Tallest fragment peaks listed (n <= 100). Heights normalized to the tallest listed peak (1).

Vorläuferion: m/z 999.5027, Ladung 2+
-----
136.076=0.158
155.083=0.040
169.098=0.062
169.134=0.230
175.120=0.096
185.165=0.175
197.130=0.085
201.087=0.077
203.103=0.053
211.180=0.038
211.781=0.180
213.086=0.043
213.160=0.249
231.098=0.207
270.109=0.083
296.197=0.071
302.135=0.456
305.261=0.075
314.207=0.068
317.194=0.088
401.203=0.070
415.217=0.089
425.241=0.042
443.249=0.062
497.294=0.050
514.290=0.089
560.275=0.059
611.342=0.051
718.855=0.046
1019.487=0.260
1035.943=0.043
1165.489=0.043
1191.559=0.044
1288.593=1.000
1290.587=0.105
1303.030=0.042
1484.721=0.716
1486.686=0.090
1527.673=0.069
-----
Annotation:
175.120  y1 +R
317.194  y3 +AA
560.275  y5 +NE
1019.487  y10
1191.559  y12 +GD
1288.593  y13 +P
1484.721  y15 +PV
213.160  b2 +LV
314.207  b3 +T
443.249  b4 +E
514.290  b5 +A
611.342  b6 +P
296.197  b3-H2O
425.241  b4-H2O
185.165  a2
155.083  PG internal
169.098  AP internal
169.134  PV-CO internal
197.130  PV internal
201.087  EA internal
203.103  TE-CO internal
213.086  TE-H2O internal
231.098  TE internal
270.109  PGD internal
302.135  TEA internal
401.203  VTEA internal
Interpretation: LVTEAPVPGDMGASINEAAR (very strong, 99%)
Formula: C84H140N24O30S
Calculated monoisotopic mass: 1996.9888 Da
Mass error: +1.0 ppm
Intensity explained: 81%
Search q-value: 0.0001
Species: Cupriavidus necator
Precursor neutral mass: 1996.991 Da

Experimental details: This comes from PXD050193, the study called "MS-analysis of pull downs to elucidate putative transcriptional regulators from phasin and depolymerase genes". Sample organism: Cupriavidus necator H16. Conditions of this sample: strain: Re2058/pCB113 (derived from H16); material: promoter pull-down eluate from crude protein extract; medium: mineral salts medium with canola oil and urea; treatment: promoter DNA pull-down. The protease used was trypsin. These spectra were measured on Q Exactive HF. Fragments with a clear isotope pattern were recalculated as singly charged ions.